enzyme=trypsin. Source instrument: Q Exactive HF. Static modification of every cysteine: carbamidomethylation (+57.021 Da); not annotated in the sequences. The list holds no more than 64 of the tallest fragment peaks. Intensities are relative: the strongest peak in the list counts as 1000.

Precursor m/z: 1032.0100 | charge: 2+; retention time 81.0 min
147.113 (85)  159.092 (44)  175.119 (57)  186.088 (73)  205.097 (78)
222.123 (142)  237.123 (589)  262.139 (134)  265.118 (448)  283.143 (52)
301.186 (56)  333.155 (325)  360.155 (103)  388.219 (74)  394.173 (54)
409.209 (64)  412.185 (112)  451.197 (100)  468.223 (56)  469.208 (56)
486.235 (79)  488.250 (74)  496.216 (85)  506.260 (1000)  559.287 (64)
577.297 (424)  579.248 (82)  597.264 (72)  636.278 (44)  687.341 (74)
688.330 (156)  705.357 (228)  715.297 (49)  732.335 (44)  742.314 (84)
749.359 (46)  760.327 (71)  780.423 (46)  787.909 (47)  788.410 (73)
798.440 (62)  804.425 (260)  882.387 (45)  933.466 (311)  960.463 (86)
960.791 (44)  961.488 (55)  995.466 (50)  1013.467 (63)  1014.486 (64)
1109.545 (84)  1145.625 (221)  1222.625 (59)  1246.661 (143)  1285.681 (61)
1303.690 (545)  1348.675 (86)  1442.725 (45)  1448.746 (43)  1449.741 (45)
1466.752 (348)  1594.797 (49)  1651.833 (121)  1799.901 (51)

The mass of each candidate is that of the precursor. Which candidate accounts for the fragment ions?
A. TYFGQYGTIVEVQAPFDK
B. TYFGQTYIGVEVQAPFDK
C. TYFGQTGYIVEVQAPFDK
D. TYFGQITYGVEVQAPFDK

Select A (TYFGQYGTIVEVQAPFDK). Matching the b and y ions to the spectrum gives 19 for A, 15 for B, 16 for C and 15 for D.

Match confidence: secure
Assignments: [(147.113, "y1"), (186.088, "int GQ"), (205.097, "int FG"), (237.123, "a2"), (262.139, "y2"), (265.118, "b2"), (333.155, "int FGQ"), (360.155, "int PFD"), (394.173, "b3-H2O"), (409.209, "y3"), (412.185, "b3"), (451.197, "b4-H2O"), (469.208, "b4"), (488.250, "y4-H2O"), (496.216, "int YFGQ"), (506.260, "y4"), (559.287, "y5-H2O"), (577.297, "y5"), (597.264, "b5"), (687.341, "y6-H2O"), (688.330, "y6-NH3"), (705.357, "y6"), (732.335, "a6"), (742.314, "b6-H2O"), (760.327, "b6"), (804.425, "y7"), (933.466, "y8"), (1013.467, "b9-H2O"), (1145.625, "y10"), (1246.661, "y11"), (1285.681, "y12-H2O"), (1303.690, "y12"), (1448.746, "y13-H2O"), (1449.741, "y13-H2O isotope"), (1466.752, "y13"), (1594.797, "y14"), (1651.833, "y15")]